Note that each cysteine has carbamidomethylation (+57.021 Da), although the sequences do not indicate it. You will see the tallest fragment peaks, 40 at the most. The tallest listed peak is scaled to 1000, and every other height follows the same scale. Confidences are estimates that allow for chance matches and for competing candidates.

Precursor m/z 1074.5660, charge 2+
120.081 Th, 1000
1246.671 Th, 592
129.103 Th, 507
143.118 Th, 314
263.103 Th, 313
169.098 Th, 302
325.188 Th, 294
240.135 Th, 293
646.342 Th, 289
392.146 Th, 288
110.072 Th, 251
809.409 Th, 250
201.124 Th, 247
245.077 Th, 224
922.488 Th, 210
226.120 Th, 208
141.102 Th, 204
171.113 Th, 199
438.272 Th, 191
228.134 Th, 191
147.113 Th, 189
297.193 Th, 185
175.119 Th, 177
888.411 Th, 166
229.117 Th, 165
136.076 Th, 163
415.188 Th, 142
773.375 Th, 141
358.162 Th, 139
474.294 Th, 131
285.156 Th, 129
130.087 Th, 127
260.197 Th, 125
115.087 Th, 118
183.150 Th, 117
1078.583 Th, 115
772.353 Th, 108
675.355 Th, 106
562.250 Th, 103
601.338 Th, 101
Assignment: GIFDELNLPAGVLYGDDVLK
Confidence in the match: 0.99
PTMs: none; Cleavages seen: 10 of 19; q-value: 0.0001; Species: Neurospora crassa; Precursor neutral mass: 2147.117 Da
Peak assignments:
imm F: 120.081
y1-H2O: 129.103
y1-NH3: 130.087
imm Y: 136.076
int PA-CO: 141.102
a2: 143.118
y1: 147.113
int PA: 169.098
b2: 171.113
int PAG: 226.120
int LN: 228.134
int DE: 245.077
y2: 260.197
int FD: 263.103
int NLP: 325.188
int DEL: 358.162
int FDE: 392.146
int LNLP: 438.272
y4: 474.294
b5: 562.250
int PAGVLY: 601.338
y6: 646.342
b7-NH3: 772.353
y7: 809.409
y8: 922.488
y10: 1078.583
y12: 1246.671

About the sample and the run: The biological material was derived from Neurospora crassa. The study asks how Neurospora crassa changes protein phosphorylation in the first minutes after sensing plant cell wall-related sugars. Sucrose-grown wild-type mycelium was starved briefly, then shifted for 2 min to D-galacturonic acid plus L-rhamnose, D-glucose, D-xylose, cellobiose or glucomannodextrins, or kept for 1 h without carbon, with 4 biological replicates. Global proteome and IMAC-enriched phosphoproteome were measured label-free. Protein digestion was performed with trypsin. Instrument | Q Exactive.